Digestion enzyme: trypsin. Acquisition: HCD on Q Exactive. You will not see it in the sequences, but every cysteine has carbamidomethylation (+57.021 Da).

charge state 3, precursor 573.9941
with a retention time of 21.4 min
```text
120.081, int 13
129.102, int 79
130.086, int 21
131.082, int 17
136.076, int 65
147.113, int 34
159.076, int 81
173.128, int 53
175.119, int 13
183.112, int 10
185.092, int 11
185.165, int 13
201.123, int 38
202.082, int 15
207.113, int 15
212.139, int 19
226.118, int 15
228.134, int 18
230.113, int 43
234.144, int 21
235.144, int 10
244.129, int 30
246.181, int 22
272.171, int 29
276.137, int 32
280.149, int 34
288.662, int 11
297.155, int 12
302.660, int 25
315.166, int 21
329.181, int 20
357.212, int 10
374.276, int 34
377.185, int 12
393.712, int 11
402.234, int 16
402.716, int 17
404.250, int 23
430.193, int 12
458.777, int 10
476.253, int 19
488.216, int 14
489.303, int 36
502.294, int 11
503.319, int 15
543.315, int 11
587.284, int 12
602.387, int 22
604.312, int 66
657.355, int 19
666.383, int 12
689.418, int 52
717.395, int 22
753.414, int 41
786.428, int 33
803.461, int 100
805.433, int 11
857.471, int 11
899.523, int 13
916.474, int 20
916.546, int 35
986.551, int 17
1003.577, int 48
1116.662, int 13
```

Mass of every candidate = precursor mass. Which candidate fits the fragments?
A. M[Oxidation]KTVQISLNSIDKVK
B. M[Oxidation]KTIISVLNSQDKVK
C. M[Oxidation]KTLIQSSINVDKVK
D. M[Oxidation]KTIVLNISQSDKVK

Answer: A
How many b and y ions match? 20 for A, 6 for B, 6 for C and 6 for D.

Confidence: 0.99
Labelled peaks:
y1-H2O 129.10
y1-NH3 130.09
y1 147.11
int. TV-CO 173.13
int. TV-H2O 183.11
int. TV 201.12
int. NS 202.08
b2-CH4SO 212.14
int. VQ 228.13
int. DK 244.13
y2 246.18
b2 276.14
int. SLN-H2O 297.16
b5++ 302.66
int. SLN 315.17
int. TVQ 329.18
int. IDK 357.21
y3 374.28
b3 377.19
b7-H2O++ 393.71
y7++ 402.23
b7++ 402.72
int. NSID 430.19
y8++ 458.78
b4 476.25
y4 489.30
y9++ 502.29
b5-NH3 587.28
y5 602.39
b5 604.31
y6 689.42
b6 717.40
y7 803.46
y8-NH3 899.52
y8 916.55
y9-NH3 986.55
y9 1003.58
y10 1116.66